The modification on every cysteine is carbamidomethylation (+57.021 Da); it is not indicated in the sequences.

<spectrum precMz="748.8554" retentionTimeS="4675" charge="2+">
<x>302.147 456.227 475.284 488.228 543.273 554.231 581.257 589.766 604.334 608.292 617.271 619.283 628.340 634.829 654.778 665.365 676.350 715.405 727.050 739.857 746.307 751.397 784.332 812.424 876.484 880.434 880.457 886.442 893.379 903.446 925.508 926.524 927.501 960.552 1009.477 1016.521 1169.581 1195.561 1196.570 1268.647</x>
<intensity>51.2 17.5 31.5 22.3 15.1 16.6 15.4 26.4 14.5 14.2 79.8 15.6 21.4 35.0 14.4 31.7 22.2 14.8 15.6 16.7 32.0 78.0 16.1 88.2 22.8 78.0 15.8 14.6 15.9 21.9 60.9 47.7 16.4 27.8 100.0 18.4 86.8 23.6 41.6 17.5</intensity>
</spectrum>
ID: [+26.0157]-AGFWEEFESLQK (0.90)
Modified residues: an acetaldehyde adduct on the N-terminus | Precursor mass error: -1.4 ppm | Matched intensity: 43% | Bonds covered: 6 of 11 | Neutral mass: 1495.696 Da | Order taken from the database: A1-F3, S9-K12
Peak identities: {"y4": 475.284, "y5": 604.334, "y6": 751.397, "y7": 880.434, "y8": 1009.477, "y9": 1195.561, "b3": 302.147, "b4": 488.228, "b5": 617.271, "b6": 746.307, "b7": 893.379, "y9-17^2+": 589.766, "prec-18^2+": 739.857}

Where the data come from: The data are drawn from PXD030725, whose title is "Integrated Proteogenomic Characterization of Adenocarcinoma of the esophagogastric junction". Origin (species): Homo sapiens. Recorded for this sample: material: esophagogastric junction tissue. Peptides were produced with trypsin as the protease. For these measurements the instrument was autoflex.